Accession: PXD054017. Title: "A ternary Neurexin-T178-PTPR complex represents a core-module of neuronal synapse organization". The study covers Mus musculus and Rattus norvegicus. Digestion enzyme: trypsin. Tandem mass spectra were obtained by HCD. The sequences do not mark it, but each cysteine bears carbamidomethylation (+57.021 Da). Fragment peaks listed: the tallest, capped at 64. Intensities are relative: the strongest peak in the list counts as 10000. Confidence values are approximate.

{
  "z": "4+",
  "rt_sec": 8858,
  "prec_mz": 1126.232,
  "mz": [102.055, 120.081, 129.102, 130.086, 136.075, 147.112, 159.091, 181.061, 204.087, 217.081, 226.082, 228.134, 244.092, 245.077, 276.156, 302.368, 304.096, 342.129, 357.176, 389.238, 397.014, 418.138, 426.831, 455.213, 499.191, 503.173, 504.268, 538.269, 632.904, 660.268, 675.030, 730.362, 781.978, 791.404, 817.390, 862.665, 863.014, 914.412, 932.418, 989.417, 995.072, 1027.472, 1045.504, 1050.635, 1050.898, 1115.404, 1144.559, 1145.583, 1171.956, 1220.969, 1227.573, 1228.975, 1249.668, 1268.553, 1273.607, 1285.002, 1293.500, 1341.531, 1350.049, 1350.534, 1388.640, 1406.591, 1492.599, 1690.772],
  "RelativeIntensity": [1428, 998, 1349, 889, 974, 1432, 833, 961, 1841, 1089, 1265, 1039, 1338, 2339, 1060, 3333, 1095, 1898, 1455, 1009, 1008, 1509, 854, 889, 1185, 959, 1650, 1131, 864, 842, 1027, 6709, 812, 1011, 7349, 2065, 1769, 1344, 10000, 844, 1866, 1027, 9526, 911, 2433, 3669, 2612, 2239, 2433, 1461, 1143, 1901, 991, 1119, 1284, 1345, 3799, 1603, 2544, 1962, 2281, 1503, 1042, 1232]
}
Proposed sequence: SENGDSWKEHFCDYTEDELNEILNGMDEVLDSPEDLEK, 99%
Modifications: only the fixed ones
Intensity explained: 80%
Backbone bonds with an ion: 21 of 37
Source protein: Ankyrin-2 (Ank2, Q8C8R3)
Protein positions: 1066-1103
Taxon: Mus musculus
Order not shown by the fragments: S1-E2, N3-D5, S6-D17, N24-G25, P33-E34
Identified fragments: 102.055: imm(E) | 120.081: imm(F) | 129.102: y1-H2O | 130.086: y1-NH3 | 136.075: imm(Y) | 147.112: y1 | 159.091: imm(W) | 217.081: b2 | 226.082: internal EN-H2O | 228.134: internal LN | 244.092: internal EN | 245.077: internal ED | 276.156: y2 | 304.096: internal GMD | 342.129: internal PED | 357.176: y6-NH3²⁺ | 389.238: y3 | 418.138: internal NGMD | 455.213: internal PEDL | 503.173: b5 | 504.268: y4 | 730.362: y6 | 817.390: y7 | 862.665: b21³⁺ | 863.014: b21³⁺ isotope | 914.412: y8-H2O | 932.418: y8 | 995.072: b25³⁺ | 1027.472: y9-H2O | 1045.504: y9 | 1050.898: b17²⁺ | 1115.404: b18²⁺ | 1144.559: y10 | 1171.956: b19²⁺ | 1228.975: b20²⁺ | 1273.607: y11 | 1285.002: b21-NH3²⁺ | 1293.500: b21²⁺ | 1341.531: b22-NH3²⁺ | 1350.049: b22²⁺ | 1350.534: b22²⁺ isotope | 1388.640: y12 | 1406.591: b23²⁺ | 1690.772: y15